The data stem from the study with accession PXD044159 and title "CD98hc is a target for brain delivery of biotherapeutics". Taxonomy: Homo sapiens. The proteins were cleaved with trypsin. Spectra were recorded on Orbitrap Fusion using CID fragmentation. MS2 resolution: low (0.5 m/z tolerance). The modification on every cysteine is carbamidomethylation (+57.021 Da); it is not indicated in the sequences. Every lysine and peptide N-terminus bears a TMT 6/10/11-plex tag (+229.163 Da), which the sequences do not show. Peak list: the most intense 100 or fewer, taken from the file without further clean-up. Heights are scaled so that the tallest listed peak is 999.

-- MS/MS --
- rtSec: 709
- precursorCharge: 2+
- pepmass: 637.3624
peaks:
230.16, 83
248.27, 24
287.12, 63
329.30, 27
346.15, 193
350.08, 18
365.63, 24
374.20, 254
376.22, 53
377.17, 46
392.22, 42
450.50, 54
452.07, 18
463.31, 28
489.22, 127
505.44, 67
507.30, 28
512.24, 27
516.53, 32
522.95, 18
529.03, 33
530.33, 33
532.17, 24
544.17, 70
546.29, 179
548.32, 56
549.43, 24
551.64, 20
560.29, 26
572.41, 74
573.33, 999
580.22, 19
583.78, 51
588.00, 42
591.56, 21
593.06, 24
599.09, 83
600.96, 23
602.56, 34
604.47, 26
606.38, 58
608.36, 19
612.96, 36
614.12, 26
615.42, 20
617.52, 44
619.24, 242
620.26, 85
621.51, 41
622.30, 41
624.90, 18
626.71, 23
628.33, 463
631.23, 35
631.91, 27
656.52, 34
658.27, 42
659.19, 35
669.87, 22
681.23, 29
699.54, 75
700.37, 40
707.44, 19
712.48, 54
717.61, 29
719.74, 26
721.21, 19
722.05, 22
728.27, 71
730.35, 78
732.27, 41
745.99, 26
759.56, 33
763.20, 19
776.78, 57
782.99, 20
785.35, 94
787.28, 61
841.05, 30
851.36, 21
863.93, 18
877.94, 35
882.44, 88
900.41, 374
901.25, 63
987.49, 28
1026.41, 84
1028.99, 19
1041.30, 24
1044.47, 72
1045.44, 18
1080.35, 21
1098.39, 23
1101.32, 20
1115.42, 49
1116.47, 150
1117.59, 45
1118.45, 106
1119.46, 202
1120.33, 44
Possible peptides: {"GSP[+15.9949]GP[+15.9949]AGP[+15.9949]K": 0.90}
Elemental formula: C49[13C]8H94N12[15N]2O18; Precursor mass error: +1.8 ppm; Bonds covered: 7 of 8; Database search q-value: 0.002; From protein: Collagen alpha-1(I) chain (COL1A1, P02452); Taxon: Homo sapiens
Identified fragments: b1 (287.12), a2 (346.15), b2 (374.20), y1 (376.22), y2 (489.22), b4 (544.17), y3 (546.29), precursor-H2O^2 (628.33), b6 (728.27), y5 (730.35), b7 (785.35), y6 (787.28), y7-H2O (882.44), y7 (900.41), y7 M+1 (901.25), y8 (987.49)